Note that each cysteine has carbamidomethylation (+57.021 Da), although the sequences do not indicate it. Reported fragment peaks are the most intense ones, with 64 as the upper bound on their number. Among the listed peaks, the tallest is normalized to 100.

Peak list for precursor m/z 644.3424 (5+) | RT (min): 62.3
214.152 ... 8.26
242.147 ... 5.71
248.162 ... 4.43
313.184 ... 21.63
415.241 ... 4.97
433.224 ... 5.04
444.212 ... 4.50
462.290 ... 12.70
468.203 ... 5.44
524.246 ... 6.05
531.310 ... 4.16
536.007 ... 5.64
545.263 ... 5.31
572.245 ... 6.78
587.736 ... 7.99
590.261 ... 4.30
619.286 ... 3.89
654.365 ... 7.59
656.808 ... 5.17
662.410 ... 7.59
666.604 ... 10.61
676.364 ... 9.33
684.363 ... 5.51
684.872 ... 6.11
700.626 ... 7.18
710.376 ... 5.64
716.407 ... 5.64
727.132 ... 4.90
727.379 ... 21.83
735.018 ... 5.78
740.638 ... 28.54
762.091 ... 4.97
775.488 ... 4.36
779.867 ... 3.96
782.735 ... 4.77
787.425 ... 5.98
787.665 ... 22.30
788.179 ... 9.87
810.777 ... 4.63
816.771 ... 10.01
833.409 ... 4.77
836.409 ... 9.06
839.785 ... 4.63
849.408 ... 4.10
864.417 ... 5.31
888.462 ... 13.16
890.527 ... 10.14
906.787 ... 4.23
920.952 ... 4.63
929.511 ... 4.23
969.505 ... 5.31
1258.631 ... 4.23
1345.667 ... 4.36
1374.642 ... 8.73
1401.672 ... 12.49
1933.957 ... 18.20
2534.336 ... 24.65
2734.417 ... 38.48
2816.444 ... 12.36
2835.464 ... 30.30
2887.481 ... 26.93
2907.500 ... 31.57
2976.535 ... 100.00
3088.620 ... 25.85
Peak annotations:
248.162,y2
462.290,y4
662.410,y6
775.488,y7
890.527,y8
676.364,y18^3
2976.535,y27
242.147,b3
313.184,b4
1258.631,y22-NH3^2
2816.444,y25-H2O
2887.481,y26-H2O
214.152,a3
Peptide: AGLAATAESYKQHNQDLINSSKDLTVLTTK (90%)
Modifications: none
Molecular formula: C138H229N39O49
Monoisotopic mass: 3216.6626 Da
Mass error: +4.0 ppm
Share of listed intensity explained: 31%
Cleavages seen: 8 of 29
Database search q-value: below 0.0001
Precursor neutral mass: 3216.676 Da

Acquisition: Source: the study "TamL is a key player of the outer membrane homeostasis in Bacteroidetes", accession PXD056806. Organism(s): Flavobacterium johnsoniae. Conditions of this sample: medium: CYE medium. The peptides result from digestion with trypsin. Recorded on timsTOF Pro.